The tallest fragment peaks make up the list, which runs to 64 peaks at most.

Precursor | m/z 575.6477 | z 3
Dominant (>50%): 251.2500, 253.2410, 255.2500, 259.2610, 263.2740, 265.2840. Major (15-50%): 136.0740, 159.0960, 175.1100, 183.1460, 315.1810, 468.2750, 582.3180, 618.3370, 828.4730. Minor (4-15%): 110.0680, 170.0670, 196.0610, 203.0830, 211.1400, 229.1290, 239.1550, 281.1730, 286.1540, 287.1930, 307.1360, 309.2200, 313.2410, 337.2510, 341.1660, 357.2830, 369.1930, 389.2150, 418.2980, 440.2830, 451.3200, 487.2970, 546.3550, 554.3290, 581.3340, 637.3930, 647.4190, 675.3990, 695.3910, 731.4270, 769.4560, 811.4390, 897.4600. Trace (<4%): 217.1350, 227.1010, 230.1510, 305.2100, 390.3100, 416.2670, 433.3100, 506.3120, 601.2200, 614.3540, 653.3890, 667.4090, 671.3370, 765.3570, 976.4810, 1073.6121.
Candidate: [+304.2071]-YNISDPLMALQR
Posterior probability: 99%
Lower-ranked matches: nothing close
Chemical formula: C70[13C]7H126N18[15N]2O22S
Calculated monoisotopic mass: 1723.9252 Da
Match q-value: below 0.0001
Measured neutral mass: 1723.921 Da
Residues whose order the peaks leave open: I3-D5, A9-R12
Peak assignments:
487.2970 → y4
618.3370 → y5
731.4270 → y6
828.4730 → y7
468.2750 → b1
582.3180 → b2
897.4600 → b5
811.4390 → y7-NH3
440.2830 → a1
554.3290 → a2
667.4090 → a3
136.0740 → imm(Y)

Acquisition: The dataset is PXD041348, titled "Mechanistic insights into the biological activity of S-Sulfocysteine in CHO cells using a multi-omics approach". Taxonomy: Cricetulus griseus. Conditions of this sample: run type: fraction series; strain: CHO-K1 GS; material: cells; extract: tryptic peptides, high pH reversed-phase fraction; fraction: fraction 3. Proteolysis was carried out with trypsin. Which instrument? timsTOF Pro.